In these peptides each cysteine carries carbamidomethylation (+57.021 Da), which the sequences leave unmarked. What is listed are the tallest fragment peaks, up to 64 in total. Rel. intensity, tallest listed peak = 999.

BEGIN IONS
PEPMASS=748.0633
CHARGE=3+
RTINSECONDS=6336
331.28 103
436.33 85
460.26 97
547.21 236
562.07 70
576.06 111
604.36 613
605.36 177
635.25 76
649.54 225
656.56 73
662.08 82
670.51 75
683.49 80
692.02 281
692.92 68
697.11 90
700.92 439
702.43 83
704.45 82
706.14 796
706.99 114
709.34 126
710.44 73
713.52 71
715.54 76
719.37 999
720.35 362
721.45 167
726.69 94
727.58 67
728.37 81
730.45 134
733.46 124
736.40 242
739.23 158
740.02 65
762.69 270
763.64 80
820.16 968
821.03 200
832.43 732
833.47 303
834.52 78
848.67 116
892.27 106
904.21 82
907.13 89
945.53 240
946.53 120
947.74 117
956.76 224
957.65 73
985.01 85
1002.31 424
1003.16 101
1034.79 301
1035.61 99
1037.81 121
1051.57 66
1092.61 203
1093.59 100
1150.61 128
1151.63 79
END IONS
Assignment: APAPVSGEKDVVFLLDGSEGVR
Probability: 99%
Theoretical neutral mass: 2241.1641 Da
Error: +1.8 ppm
Bond coverage: 15 of 21
Protein: Collagen alpha-3(VI) chain (COL6A3, P12111)
Specificity: one end was not made by the enzyme
Residues whose order the peaks leave open: A1-P2, P4-V5, S6-E8, K9-V11
Ions assigned: 331.28 y3, 460.26 y4, 547.21 y5, 604.36 y6, 719.37 y7, 832.43 y8, 945.53 y9, 1092.61 y10, 904.21 y17²⁺, 1002.31 y19²⁺, 1037.81 y20²⁺, 436.33 b5, 709.34 b8, 1051.57 b11, 1150.61 b12, 576.06 b12²⁺, 649.54 b13²⁺, 706.14 b14²⁺, 762.69 b15²⁺, 820.16 b16²⁺, 848.67 b17²⁺, 892.27 b18²⁺, 956.76 b19²⁺, 985.01 b20²⁺, 1034.79 b21²⁺, 697.11 b14-H2O²⁺, 605.36 y6 iso1, 710.44 b8 iso1, 720.35 y7 iso1, 833.47 y8 iso1, 946.53 y9 iso1, 1093.59 y10 iso1, 1151.63 b12 iso1

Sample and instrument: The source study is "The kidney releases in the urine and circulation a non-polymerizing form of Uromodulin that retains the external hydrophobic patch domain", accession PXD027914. The sample was taken from Homo sapiens. Sample conditions: method: Orbitrap Fusion Lumos, trypsin digest, CID. Enzymatic digestion was performed using trypsin. Fragmented by CID. Low-resolution MS/MS; allow 0.5 m/z on fragment masses.